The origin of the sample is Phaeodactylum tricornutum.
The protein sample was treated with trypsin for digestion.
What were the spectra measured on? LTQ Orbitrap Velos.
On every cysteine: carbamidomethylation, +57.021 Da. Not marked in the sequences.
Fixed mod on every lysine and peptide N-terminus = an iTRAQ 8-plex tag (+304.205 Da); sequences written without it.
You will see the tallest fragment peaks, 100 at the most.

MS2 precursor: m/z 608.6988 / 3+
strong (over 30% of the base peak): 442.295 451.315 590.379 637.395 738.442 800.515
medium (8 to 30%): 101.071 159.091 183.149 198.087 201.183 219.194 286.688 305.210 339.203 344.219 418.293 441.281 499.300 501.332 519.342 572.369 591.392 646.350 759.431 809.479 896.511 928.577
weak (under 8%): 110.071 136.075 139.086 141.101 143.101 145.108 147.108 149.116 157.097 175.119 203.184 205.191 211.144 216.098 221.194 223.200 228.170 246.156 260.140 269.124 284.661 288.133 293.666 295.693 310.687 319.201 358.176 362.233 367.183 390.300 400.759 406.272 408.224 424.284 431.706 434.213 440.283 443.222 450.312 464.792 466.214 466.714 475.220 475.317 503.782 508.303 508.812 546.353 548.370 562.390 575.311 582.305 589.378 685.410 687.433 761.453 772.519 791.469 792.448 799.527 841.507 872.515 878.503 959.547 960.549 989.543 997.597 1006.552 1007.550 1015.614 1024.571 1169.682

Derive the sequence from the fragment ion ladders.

A precursor at m/z 608.6988 with charge 3+ means a neutral mass of 1823.075 Da.

Start at 19.018 (water plus a proton) and follow the y series from the C-terminus:
y1 451.315: +432.297 = K(+304.21)
y2 637.395: +186.080 = W
y3 738.442: +101.047 = T
y4 809.479: +71.037 = A
y5 896.511: +87.032 = S
y6 1024.571: +128.060 = Q
How far from the last y ion to MH+? 799.51 = a stretch of undetermined residues

b series | from N-terminus | start H+ (1.007):
b1 418.293: +417.286 = L/I with the terminal +304.21
b2 519.342: +101.049 = T
b3 590.379: +71.037 = A
b4 687.433: +97.054 = P
b5 800.515: +113.082 = L/I
b6 928.577: +128.062 = Q
b7 1015.614: +87.037 = S

With a calculated mass of 1823.077 Da, LTAPIQSATWK is the matched peptide. These steps cannot tell L from I.

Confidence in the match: high, 99%
Marked peaks:
451.315  y1
637.395  y2
319.201  y2²⁺
738.442  y3
809.479  y4
896.511  y5
1024.571  y6
418.293  b1
519.342  b2
590.379  b3
687.433  b4
800.515  b5
928.577  b6
1015.614  b7
310.687  y2-NH3²⁺
791.469  y4-H2O
792.448  y4-NH3
878.503  y5-H2O
1006.552  y6-H2O
1007.550  y6-NH3
503.782  y6-H2O²⁺
501.332  b2-H2O
572.369  b3-H2O
997.597  b7-H2O
1169.682  b9-H2O
390.300  a1
562.390  a3
772.519  a5
183.149  PI-CO internal
198.087  QS-H2O internal
211.144  PI internal
216.098  QS internal
260.140  TW-CO internal
288.133  TW internal
339.203  PIQ internal
101.071  imm Q
159.091  imm W
305.210  intact tag